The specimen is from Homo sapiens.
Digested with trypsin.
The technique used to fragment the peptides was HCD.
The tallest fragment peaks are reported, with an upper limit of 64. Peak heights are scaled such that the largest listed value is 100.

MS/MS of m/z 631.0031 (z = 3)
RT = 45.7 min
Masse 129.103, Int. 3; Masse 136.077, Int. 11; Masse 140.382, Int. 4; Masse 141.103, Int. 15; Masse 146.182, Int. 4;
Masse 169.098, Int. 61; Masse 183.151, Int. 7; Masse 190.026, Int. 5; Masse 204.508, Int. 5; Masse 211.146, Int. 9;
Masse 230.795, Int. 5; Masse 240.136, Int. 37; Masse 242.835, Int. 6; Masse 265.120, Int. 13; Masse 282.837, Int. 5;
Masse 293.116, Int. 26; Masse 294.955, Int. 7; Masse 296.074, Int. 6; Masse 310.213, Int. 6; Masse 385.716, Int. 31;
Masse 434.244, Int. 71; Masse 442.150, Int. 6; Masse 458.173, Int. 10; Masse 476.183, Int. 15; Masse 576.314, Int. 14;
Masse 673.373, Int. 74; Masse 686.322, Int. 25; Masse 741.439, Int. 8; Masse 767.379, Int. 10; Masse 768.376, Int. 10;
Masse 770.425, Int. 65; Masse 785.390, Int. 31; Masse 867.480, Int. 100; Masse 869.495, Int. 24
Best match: QMSEPIVPAAPPPPQGFK
Chance of being right: 90%
Modifications: none
Molecular formula: C87H135N21O24S
Error: +8.7 ppm
Cleavages seen: 8 of 17
Protein match: ETS translocation variant 5 (ETV5, P41161)
Location: 246-263
Protein's organism: Homo sapiens
Neutral mass: 1889.987 Da
Marked peaks: [(129.103, "y(1)-H2O"), (141.103, "internal-PA-CO"), (169.098, "internal-PA"), (183.151, "internal-PI-CO"), (211.146, "internal-PI"), (240.136, "y(4) 2+"), (310.213, "internal-PIV"), (385.716, "y(7) 2+"), (434.244, "y(8) 2+"), (458.173, "b(4)-H2O"), (476.183, "b(4)"), (576.314, "y(5)"), (673.373, "y(6)"), (686.322, "b(6)"), (767.379, "b(7)-H2O"), (770.425, "y(7)"), (785.390, "b(7)"), (867.480, "y(8)")]